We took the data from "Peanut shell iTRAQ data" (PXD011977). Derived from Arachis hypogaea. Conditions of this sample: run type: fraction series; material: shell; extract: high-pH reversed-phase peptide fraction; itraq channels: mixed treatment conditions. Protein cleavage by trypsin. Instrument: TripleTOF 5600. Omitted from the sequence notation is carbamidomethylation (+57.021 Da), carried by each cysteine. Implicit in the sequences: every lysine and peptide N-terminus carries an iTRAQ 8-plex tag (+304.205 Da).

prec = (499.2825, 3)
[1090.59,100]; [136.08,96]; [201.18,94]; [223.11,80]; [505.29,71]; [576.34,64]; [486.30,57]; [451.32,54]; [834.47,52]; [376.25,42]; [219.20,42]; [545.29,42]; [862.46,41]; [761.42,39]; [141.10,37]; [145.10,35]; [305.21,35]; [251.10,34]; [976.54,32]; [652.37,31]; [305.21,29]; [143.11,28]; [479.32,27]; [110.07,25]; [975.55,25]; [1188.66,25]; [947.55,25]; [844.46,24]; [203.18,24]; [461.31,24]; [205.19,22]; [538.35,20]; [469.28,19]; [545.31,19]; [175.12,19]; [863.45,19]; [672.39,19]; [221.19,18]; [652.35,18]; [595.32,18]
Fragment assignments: y1 175.12, cleaved tag 305.21, b1 376.25, y4-NH3 469.28, y4 486.30, b2 505.29
Best hit: AEFTASVPLTR
Probability correct: 99%
Modifications: only the fixed ones | Formula: C60[13C]7H110N17[15N]O20 | Monoisotopic mass: 1494.8349 Da | Explained intensity: 16% | Bond coverage: 4 of 10